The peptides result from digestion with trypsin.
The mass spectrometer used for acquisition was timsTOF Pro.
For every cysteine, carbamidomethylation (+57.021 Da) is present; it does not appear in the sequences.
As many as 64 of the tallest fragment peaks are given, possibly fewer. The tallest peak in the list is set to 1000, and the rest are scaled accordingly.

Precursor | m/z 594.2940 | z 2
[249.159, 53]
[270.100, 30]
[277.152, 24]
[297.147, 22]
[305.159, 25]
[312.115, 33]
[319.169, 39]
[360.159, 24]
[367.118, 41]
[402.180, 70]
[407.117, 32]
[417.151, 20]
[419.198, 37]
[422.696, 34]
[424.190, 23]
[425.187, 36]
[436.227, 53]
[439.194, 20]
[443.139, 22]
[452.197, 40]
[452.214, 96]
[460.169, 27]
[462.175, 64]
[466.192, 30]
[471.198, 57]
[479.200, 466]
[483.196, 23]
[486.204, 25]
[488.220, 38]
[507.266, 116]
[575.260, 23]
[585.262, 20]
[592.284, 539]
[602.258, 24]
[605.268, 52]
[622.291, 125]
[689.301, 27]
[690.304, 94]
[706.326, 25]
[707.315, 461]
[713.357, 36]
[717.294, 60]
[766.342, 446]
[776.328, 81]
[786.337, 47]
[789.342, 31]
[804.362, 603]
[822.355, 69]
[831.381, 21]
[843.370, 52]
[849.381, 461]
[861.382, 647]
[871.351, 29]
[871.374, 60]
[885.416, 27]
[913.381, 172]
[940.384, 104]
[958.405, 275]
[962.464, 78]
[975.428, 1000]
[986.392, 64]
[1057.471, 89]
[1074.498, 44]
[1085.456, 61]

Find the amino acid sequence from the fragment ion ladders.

Precursor m/z 594.2940, charge 2+, neutral mass 1186.573 Da.

The y-ion series, read from the C-terminus, with a start of 19.018 (water plus a proton):
y ion 319.169: +300.151 = an unassigned stretch
y ion 479.200: +160.031 = C(+57.02)
y ion 592.284: +113.084 = L/I
y ion 707.315: +115.031 = D
y ion 804.362: +97.047 = P
y ion 861.382: +57.020 = G
y ion 975.428: +114.046 = N
y ion 1074.498: +99.070 = V
From the final y ion to the full peptide (MH+): 113.08 = L/I

Partial sequence: LVNGPDLC{300.151}. Leu and Ile weigh the same, so both are written L.

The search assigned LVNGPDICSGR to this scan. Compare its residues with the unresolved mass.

300.151: SGR, 300.155 by calculation
The peptide's calculated mass is 1186.576 Da.

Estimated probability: 0.90
Not ruled out: IVNGPDICSGR (prob. 0.10)
Ions assigned (first sequence): 319.169 [y3 +SGR] | 479.200 [y4 +C] | 592.284 [y5 +I] | 707.315 [y6 +D] | 804.362 [y7 +P] | 861.382 [y8 +G] | 975.428 [y9 +N] | 488.220 [y9^2] | 1074.498 [y10 +V] | 462.175 [y4-17] | 575.260 [y5-17] | 689.301 [y6-18] | 843.370 [y8-18] | 958.405 [y9-17] | 1057.471 [y10-17]
Probable co-eluting peptide: YLM(+15.99)GSDANFR (2+), giving 277.152 [b2] | 424.190 [b3] | 436.227 [y3] | 507.266 [y4] | 622.291 [y5] | 766.342 [y7] | 913.381 [y8]